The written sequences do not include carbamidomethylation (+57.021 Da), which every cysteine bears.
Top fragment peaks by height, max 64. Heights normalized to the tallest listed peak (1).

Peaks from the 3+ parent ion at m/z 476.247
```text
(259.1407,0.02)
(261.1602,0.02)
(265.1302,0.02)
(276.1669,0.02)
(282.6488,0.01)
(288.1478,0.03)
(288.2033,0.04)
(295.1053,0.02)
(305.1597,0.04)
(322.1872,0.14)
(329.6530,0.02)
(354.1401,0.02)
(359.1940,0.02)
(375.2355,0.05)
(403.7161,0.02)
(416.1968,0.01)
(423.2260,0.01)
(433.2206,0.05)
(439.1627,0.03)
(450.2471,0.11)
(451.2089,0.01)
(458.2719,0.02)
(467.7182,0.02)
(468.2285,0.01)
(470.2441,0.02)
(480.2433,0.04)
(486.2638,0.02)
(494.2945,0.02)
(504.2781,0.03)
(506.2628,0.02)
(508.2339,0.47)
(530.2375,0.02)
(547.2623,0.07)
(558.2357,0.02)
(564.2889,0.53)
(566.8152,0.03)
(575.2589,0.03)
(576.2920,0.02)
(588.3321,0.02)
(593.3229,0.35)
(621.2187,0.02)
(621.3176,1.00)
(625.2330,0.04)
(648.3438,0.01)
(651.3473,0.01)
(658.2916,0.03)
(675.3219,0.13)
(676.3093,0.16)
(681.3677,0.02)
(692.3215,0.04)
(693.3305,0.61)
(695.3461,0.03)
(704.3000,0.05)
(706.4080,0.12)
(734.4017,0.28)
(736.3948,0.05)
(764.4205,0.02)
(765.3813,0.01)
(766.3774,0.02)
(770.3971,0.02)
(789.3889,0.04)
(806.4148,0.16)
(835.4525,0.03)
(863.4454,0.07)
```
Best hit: RMYGLLENQFR
Match probability: 99%
Modifications: none | Monoisotopic mass: 1425.7187 Da | Share of listed intensity explained: 83% | Cleavages seen: 8 of 10 | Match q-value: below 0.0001 | From protein: Small ribosomal subunit protein uS4A (rpsD1, Q1D749) | Species: Myxococcus xanthus | Stretches of unproven order: R1-M2, F10-R11
Peak annotations:
y2 +FR: 322.1872
y3 +Q: 450.2471
y4 +N: 564.2889
y4(2+): 282.6488
y5 +E: 693.3305
y6 +L: 806.4148
y6(2+): 403.7161
b2 +RM: 288.1478
b3 +Y: 451.2089
b4 +G: 508.2339
b5 +L: 621.3176
b6 +L: 734.4017
b7 +E: 863.4454
y2-NH3: 305.1597
y3-NH3: 433.2206
y4-NH3: 547.2623
y5-H2O: 675.3219
y5-NH3: 676.3093
y6-NH3: 789.3889
b6-NH3(2+): 359.1940
b8-H2O(2+): 480.2433
a5: 593.3229
a6: 706.4080
a7: 835.4525
parent-H2O(3+): 470.2441

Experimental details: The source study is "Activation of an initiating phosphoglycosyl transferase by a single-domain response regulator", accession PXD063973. Organism(s): Myxococcus xanthus DK 1622. Conditions of this sample: strain: DK1622 background; material: cells. Protease used: trypsin. Mass spectrometer: Orbitrap Exploris 480. Fragmentation method: HCD.